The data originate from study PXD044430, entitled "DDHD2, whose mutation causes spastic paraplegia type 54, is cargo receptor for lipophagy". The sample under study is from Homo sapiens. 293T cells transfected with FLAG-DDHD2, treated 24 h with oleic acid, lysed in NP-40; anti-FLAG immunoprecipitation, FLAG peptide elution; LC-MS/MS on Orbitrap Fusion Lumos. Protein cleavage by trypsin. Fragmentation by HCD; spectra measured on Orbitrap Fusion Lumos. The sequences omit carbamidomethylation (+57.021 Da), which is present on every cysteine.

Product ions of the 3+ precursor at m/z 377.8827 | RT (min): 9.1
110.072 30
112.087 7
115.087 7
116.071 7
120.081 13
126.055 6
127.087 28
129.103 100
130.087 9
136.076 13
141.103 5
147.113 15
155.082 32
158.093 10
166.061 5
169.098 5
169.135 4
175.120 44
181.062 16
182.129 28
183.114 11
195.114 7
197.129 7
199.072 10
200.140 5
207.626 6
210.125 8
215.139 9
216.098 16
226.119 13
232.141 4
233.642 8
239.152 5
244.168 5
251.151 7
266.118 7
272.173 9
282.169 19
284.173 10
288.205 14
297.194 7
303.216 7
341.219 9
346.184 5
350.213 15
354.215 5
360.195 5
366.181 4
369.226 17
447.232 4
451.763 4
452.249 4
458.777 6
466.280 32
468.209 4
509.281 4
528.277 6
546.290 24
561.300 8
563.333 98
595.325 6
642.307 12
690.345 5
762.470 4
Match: SQGPAKPPPPR
Reliability: confident
Not ruled out: none found
PTMs: none | Calculated monoisotopic mass: 1130.6196 Da | Mass error: +5.8 ppm | Explained intensity: 36% | Cleavages seen: 7 of 10 | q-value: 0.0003 | Protein: Disintegrin and metalloproteinase domain-containing protein 15 (ADAM15, Q13444) | Protein positions: 809-819 | Organism: Homo sapiens | Order not shown by the fragments: S1-Q2, G3-P4, A5-K6
Peak labels: {"563.333": "y_5", "175.120": "y_1", "466.280": "y_4", "282.169": "y_5++", "369.226": "y_3", "216.098": "b_2", "226.119": "GPA internal", "158.093": "y_1-NH3", "199.072": "b_2-NH3", "272.173": "y_2", "233.642": "y_4++", "112.087": "immonium R-NH3", "297.194": "PAK internal", "458.777": "y_9++", "354.215": "GPAK internal", "762.470": "y_7"}